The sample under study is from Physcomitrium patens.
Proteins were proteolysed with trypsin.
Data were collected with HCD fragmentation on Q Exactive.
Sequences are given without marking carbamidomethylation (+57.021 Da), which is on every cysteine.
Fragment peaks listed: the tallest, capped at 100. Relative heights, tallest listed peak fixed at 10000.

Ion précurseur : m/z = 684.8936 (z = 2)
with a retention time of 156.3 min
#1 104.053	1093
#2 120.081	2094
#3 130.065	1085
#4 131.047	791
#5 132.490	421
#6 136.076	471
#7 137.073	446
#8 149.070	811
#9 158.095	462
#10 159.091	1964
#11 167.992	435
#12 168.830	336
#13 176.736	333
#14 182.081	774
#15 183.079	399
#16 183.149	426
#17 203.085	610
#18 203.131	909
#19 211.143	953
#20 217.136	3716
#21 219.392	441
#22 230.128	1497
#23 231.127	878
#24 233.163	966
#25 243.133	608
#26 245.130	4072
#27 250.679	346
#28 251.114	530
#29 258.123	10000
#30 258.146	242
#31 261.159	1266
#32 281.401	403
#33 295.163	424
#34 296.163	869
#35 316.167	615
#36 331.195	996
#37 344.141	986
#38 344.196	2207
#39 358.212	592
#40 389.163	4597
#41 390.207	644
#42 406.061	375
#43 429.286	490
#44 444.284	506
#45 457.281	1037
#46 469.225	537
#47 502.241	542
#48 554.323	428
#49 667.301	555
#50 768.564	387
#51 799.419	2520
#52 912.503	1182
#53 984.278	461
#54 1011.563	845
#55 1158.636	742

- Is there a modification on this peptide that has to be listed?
  None to report.

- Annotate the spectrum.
  331.20: y3 +PSK | 444.28: y4 +L | 799.42: y7 +PEE | 912.50: y8 +L | 1011.56: y9 +V | 1158.64: y10 +F | 211.14: b2 +IP | 358.21: b3 +F | 457.28: b4 +V | 183.15: a2 | 429.29: a4 | 120.08: imm F

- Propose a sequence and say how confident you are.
  IPFVLPEELPSK (firm)

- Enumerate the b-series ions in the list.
  b2, b3 and b4.